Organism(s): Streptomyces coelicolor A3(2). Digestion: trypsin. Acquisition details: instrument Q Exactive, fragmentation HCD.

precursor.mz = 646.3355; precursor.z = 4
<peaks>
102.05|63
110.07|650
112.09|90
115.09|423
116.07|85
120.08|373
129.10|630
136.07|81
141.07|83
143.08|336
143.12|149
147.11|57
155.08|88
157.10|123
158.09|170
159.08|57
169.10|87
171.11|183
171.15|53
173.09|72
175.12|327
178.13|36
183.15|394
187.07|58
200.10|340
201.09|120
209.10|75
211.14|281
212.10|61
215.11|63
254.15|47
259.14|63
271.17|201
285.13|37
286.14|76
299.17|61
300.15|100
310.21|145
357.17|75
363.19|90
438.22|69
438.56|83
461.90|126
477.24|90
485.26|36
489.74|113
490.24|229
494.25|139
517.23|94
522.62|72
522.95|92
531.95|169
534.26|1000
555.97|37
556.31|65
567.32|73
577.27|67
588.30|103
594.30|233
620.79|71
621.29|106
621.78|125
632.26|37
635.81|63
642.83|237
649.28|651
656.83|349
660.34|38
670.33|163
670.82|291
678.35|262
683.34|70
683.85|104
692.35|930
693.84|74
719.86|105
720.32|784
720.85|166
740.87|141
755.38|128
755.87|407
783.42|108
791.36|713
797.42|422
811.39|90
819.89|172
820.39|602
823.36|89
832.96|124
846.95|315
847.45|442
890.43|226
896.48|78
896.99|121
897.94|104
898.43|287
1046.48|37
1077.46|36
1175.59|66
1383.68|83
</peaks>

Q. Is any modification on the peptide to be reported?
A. No modification to report.

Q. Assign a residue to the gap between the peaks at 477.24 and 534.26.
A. Spacing 57.02 -> glycine (G), residue mass 57.02.

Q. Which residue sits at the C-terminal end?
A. That is arginine (R).

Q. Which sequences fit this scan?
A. LGEDKREVTFHAPLVVAADGNSTR
How sure: near certain, 99%

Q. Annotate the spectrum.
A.
- imm(E), 102.05
- imm(H), 110.07
- imm(R-NH3), 112.09
- internal AA-CO, 115.09
- imm(F), 120.08
- internal AA, 143.08
- a2, 143.12
- y1-NH3, 158.09
- internal GE-CO, 159.08
- internal AP, 169.10
- b2, 171.11
- y1, 175.12
- internal PL-CO, 183.15
- internal GE, 187.07
- internal HA, 209.10
- internal PL, 211.14
- y2-NH3, 259.14
- internal FH, 285.13
- b3, 300.15
- internal PLV, 310.21
- internal VAAD, 357.17
- y3, 363.19
- b11+++, 438.22
- b11+++ M+1, 438.56
- b12+++, 461.90
- y4, 477.24
- b13+++, 494.25
- y5-NH3, 517.23
- b14+++, 531.95
- y5, 534.26
- b10++, 588.30
- y6-NH3, 632.26
- y6, 649.28
- b11++, 656.83
- b12-H2O++, 683.34
- b12-H2O++ M+1, 683.85
- b12++, 692.35
- y7, 720.32
- b13++, 740.87
- y8, 791.36
- b14++, 797.42
- b7-NH3, 811.39
- b15++, 846.95
- b15++ M+1, 847.45
- y9, 890.43
- b16++, 896.48
- b16++ M+1, 896.99
- b10, 1175.59
- b12, 1383.68

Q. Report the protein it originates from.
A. Electron transfer oxidoreductase (SCO4559, Q9XAQ1), residues 154 to 177.

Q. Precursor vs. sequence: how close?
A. -4.6 ppm, based on a calculated m/z of 646.3385.

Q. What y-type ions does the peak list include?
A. y1, y3, y4, y5, y6, y7, y8 and y9.